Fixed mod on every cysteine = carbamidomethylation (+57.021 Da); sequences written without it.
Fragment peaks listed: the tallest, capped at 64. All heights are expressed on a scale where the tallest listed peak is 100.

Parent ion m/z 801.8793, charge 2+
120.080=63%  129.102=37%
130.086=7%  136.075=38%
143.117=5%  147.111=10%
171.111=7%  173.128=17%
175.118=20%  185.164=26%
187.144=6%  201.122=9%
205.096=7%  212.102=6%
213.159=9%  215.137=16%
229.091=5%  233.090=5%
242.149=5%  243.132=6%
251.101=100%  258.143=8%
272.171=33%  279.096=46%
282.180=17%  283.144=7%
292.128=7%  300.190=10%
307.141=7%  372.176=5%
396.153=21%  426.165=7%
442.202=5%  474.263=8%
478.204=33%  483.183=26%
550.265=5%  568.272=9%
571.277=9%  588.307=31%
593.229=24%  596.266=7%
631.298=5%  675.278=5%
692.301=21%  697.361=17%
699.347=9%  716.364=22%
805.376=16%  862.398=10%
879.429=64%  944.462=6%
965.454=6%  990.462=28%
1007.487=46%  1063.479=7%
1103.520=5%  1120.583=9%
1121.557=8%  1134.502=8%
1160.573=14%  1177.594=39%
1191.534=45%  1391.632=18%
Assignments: 147.111 y1+ +K; 474.263 y4+ +NNV; 588.307 y5+ +N; 716.364 y6+ +Q; 879.429 y7+ +Y; 1007.487 y8+ +Q; 1120.583 y9+ +L; 1177.594 y10+ +G; 279.096 b2+ +DY; 426.165 b3+ +F; 483.183 b4+ +G; 596.266 b5+ +L; 129.102 y1-H2O+; 130.086 y1-NH3+; 571.277 y5-NH3+; 699.347 y6-NH3+; 862.398 y7-NH3+; 990.462 y8-NH3+; 1160.573 y10-NH3+; 251.101 a2+; 568.272 a5+; 143.117 int GL-CO; 171.111 int GL; 205.096 int FG; 229.091 int NN; 242.149 int LQ; 292.128 int QY; 442.202 int NNNV; 120.080 imm F; 136.075 imm Y
ID: DYFGLQYQNNNVK [firm]
Mods: none
Precursor error: -2.1 ppm
Matched intensity: 60%
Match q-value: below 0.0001
Protein's organism: Mytilus edulis
Residues whose order the peaks leave open: D1-Y2, N10-V12
Apparently also in the isolation window: LVSIGAEEIVDGNCK/2 at m/z 802.41, with 213.159 b2+; 300.190 b3+; 307.141 y2+; 478.204 y4+; 593.229 y5+; 692.301 y6+; 1134.502 y10+; 1391.632 y13+

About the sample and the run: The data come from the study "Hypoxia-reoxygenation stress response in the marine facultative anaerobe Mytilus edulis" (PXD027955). The biological source of the sample is Mytilus edulis. Sample conditions: material: digestive gland mitochondria; extract: phosphoprotein enrichment; treatment: hypoxia-reoxygenation (10 min anoxia, 15 min reoxygenation). For digestion, trypsin was used. Acquired on Q Exactive.